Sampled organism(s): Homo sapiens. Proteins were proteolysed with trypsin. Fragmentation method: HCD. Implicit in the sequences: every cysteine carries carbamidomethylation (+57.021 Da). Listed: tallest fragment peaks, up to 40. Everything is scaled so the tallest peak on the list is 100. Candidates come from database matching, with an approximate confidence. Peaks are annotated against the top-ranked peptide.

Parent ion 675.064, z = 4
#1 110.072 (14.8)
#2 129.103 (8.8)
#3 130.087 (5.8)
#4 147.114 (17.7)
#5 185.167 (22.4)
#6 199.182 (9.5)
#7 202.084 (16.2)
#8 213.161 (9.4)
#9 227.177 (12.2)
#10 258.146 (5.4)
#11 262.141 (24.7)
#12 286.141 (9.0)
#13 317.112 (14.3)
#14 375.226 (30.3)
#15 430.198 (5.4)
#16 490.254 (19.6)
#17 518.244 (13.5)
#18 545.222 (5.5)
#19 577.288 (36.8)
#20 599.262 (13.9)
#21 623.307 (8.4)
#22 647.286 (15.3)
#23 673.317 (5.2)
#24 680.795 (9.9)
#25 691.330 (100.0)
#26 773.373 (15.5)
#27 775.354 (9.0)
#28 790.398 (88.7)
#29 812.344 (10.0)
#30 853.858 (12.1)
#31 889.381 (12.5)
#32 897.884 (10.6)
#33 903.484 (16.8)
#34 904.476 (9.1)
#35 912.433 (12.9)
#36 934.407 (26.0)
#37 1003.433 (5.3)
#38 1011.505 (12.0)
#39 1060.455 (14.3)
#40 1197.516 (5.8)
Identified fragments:
- y1 +K, 147.114
- y2 +D, 262.141
- y3 +L, 375.226
- y4 +D, 490.254
- y5 +S, 577.288
- y6 +N, 691.330
- y7 +V, 790.398
- y8 +I, 903.484
- b4, 518.244
- b5 +E, 647.286
- b7 +QN, 889.381
- b8 +N, 1003.433
- b9 +G, 1060.455
- b10 +H, 1197.516
- b10++, 599.262
- b11++ +Y, 680.795
- b15++, 897.884
- y1-H2O, 129.103
- y1-NH3, 130.087
- y6-H2O, 673.317
- y7-NH3, 773.373
- b14-NH3++, 853.858
- internal IV-CO, 185.167
- internal NS, 202.084
- internal IV, 213.161
- internal NSD, 317.112
- internal NSDL, 430.198
- immonium H, 110.072
Possible identities:
- TREMEQNNGHYFDTAIVNSDLDK (99%)
Explained intensity: 81% | Bonds covered: 15 of 22 | Protein: Protein PALS1 (PALS1, Q8N3R9) | Position in protein: 628-650 | Species: Homo sapiens | Measured neutral mass: 2696.227 Da